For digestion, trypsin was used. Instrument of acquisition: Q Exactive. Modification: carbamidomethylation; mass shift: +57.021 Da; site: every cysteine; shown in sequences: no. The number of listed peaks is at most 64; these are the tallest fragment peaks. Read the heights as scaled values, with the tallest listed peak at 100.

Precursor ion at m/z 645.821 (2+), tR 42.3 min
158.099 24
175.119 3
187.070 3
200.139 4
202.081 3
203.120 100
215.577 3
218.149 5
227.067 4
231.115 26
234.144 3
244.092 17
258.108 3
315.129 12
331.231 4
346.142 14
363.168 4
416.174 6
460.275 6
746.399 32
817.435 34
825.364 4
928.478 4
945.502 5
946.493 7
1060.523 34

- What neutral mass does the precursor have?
  The calculation (m/z − 1.00728) × 2 returns 1289.627 Da.

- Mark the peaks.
  218.149 [y2], 331.231 [y3], 460.275 [y4], 746.399 [y7], 817.435 [y8], 945.502 [y9], 1060.523 [y10], 231.115 [b2], 346.142 [b3], 200.139 [y2-H2O], 928.478 [y9-NH3], 203.120 [a2], 244.092 [internal DQ], 258.108 [internal QE], 315.129 [internal DQA], 416.174 [internal DQAT]

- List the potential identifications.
  * MVDQATGQELAK	99%

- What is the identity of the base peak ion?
  mz=203.120; ion=a2; description=the first 2 residues (MV), charge 1+, minus CO

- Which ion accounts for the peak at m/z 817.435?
  The peak at m/z 817.435 is the ion y8, which here means the last 8 residues (ATGQELAK), charge 1+.

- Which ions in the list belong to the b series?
  b2 and b3.

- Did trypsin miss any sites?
  Zero missed sites.